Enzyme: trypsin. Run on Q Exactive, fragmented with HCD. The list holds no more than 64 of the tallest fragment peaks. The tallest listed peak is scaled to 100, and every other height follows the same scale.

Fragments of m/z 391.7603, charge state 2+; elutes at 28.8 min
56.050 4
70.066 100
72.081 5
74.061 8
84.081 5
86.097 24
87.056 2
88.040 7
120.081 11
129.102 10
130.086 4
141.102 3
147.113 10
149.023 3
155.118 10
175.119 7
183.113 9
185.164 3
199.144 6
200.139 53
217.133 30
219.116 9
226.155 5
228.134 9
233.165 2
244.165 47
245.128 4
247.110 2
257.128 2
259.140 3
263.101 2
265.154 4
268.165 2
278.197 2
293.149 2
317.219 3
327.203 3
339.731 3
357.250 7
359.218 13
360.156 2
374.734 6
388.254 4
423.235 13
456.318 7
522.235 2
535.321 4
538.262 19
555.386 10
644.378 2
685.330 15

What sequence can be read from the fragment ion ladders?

Precursor at m/z 391.7603 and 2+, hence neutral mass 781.506 Da.

y series, C-terminal end first, starting from the mass of water plus a proton (19.018):
y1 147.113: +128.095 = K
y2 244.165: +97.052 = P
y3 357.250: +113.085 = L/I
y4 456.318: +99.068 = V
y5 555.386: +99.068 = V
Subtracting the last y ion from MH+: 227.13 = a gap that fits A + R, or L/I + N, or Q + V (order open)

The b series goes from the N-terminus, and its starting value is a proton (1.007):
b2 228.134: +227.127 = a gap that fits A + R, or L/I + N, or Q + V (order open)
b3 327.203: +99.069 = V

Together the steps give {227.127}VVLPK, with each open stretch written as its mass. Read L as L or I.

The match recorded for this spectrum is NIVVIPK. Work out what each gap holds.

The gap of 227.127 is NI, calculated 227.127.
The whole peptide comes to 781.506 Da, against 781.506 measured.

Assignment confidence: 95%
Annotation:
147.113,y1
244.165,y2
357.250,y3
456.318,y4
555.386,y5
278.197,y5++
228.134,b2
327.203,b3
129.102,y1-H2O
130.086,y1-NH3
226.155,y2-H2O
87.056,a1
200.139,a2
199.144,int. VV
70.066,immonium P
72.081,immonium V
84.081,immonium K-NH3
86.097,immonium L/I